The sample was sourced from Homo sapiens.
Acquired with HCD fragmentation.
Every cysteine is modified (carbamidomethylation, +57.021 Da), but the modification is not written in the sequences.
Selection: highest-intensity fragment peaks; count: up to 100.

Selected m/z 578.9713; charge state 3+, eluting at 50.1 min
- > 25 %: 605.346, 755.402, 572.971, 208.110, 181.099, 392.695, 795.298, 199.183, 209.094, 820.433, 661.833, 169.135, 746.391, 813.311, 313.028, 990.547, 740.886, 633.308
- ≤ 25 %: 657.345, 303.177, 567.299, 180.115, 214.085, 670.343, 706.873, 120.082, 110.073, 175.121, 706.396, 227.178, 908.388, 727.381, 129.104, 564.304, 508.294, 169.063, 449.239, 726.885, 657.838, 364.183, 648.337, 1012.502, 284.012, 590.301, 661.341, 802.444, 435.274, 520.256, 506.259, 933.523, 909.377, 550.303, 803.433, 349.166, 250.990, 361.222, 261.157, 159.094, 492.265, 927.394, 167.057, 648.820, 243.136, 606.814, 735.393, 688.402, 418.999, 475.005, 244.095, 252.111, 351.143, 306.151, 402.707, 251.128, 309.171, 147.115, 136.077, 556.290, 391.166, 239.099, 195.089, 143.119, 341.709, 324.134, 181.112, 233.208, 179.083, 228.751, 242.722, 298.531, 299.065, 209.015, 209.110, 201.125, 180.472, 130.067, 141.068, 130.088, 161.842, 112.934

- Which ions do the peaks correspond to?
  110.073 -> immonium H, 120.082 -> immonium F, 175.121 -> y(1), 181.112 -> y(3)^2, 195.089 -> int. HG, 208.110 -> b(2)-H2O, 209.094 -> b(2)-NH3, 303.177 -> y(5)^2, 306.151 -> b(3)-NH3, 324.134 -> int. GEH, 361.222 -> y(3), 364.183 -> b(7)-H2O^2, 392.695 -> b(8)-H2O^2, 449.239 -> b(9)-H2O^2, 506.259 -> b(10)-H2O^2, 508.294 -> y(4), 520.256 -> int. PVGEH, 564.304 -> y(10)^2, 572.971 -> precursor-H2O^3, 590.301 -> b(6)-H2O, 605.346 -> y(5), 648.337 -> y(12)-H2O^2, 648.820 -> y(12)-NH3^2, 657.345 -> y(12)^2, 706.396 -> y(6), 706.873 -> y(13)^2, 746.391 -> y(14)-H2O^2, 755.402 -> y(14)^2, 820.433 -> y(7), 933.523 -> y(8), 990.547 -> y(9), 1012.502 -> b(10)-NH3

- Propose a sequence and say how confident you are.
  QPPVGEHGLNTPFSVR, 0.99

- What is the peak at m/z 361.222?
  The annotation at m/z 361.222 is y(3), which stands for the last 3 residues (SVR), charge 1+.

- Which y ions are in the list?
  y1, y3, y4, y5, y6, y7, y8, y9, y10, y12, y13 and y14.